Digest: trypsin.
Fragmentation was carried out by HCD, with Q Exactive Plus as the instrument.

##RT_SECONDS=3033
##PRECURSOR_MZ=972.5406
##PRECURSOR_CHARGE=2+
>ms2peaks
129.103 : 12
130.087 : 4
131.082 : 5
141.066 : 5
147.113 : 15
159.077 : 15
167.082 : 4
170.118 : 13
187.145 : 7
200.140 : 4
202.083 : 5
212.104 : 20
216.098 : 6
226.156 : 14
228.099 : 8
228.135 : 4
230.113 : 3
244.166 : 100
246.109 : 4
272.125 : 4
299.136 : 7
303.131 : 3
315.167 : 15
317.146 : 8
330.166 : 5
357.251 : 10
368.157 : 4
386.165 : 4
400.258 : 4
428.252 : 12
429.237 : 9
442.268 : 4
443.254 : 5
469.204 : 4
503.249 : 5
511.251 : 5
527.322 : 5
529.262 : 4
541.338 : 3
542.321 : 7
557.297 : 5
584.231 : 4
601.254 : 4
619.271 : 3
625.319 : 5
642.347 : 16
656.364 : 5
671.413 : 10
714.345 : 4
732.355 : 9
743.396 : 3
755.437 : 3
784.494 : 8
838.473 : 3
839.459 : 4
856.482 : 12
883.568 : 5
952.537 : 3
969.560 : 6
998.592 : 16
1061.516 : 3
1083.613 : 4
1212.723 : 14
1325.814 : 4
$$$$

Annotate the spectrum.
ion	m/z
y1	147.113
y2	244.166
y3	357.251
y6	671.413
y7	784.494
y8	883.568
y9	998.592
y10	1212.723
y11	1325.814
b2	159.077
b3	230.113
b4	317.146
b7	619.271
b8	732.355
b10	1061.516
y1-H2O	129.103
y1-NH3	130.087
y2-H2O	226.156
b2-H2O	141.066
b3-H2O	212.104
b4-H2O	299.136
b5-H2O	386.165
b7-H2O	601.254
b8-H2O	714.345
a2	131.082
int NL-CO	200.140
int SN	202.083
int TN	216.098
int SAS-H2O	228.099
int NL	228.135
int SAS	246.109
int STN	303.131
int LSN	315.167
int K(hib)D	330.166
int LSNL	428.252
int K(hib)DV	429.237
int NLK(hib)	442.268
int LK(hib)D	443.254
int LK(hib)DV	542.321
int NLK(hib)D	557.297

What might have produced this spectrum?
ASASSTNLK(hib)DVLSNLIPK (strong)

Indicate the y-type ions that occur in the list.
y1, y2, y3, y6, y7, y8, y9, y10 and y11.

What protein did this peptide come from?
Citrate synthase, mitochondrial (Cs, Q9CZU6), residues 26 to 43.

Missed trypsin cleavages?
No site was missed.

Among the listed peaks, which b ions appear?
b2, b3, b4, b7, b8 and b10.